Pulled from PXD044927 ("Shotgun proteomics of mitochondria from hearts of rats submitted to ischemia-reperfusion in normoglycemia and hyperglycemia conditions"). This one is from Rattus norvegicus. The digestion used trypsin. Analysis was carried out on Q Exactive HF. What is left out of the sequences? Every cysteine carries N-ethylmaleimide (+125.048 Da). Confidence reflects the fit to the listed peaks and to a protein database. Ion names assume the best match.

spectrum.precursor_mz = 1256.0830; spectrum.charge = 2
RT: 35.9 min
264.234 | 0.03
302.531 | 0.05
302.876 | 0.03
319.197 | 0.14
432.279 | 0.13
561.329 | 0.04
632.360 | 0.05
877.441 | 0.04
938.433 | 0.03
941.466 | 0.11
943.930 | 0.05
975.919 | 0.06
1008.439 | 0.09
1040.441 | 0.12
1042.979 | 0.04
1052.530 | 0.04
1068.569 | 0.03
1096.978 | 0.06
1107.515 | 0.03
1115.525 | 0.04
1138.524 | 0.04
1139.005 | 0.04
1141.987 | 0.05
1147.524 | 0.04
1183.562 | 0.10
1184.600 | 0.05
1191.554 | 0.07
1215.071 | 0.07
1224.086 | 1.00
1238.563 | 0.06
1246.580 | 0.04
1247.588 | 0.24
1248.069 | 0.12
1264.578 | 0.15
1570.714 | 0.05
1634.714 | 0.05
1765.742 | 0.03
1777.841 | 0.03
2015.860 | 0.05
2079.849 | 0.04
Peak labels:
y3 +TAK: 319.197
y4 +L: 432.279
y5 +E: 561.329
y6 +A: 632.360
y8 +MN: 877.441
y11 +EEE: 1264.578
y15: 1777.841
b10: 1247.588
b13 +EEE: 1634.714
b14 +M: 1765.742
b16(2+) +NA: 975.919
b17 +E: 2079.849
b17(2+): 1040.441
b18(2+) +L: 1096.978
b19(2+) +T: 1147.524
b9-CH4SO: 1068.569
b9-NH3: 1115.525
b13-CH4SO: 1570.714
b19-NH3(2+): 1139.005
parent-CH4SO(2+): 1224.086
Matches: {"VKEM[Oxidation]TERLEDEEEMNAELTAK": "90%"}
PTMs: oxidation on M4 | Molecular formula: C102H171N27O42S2 | Backbone bonds with an ion: 9 of 20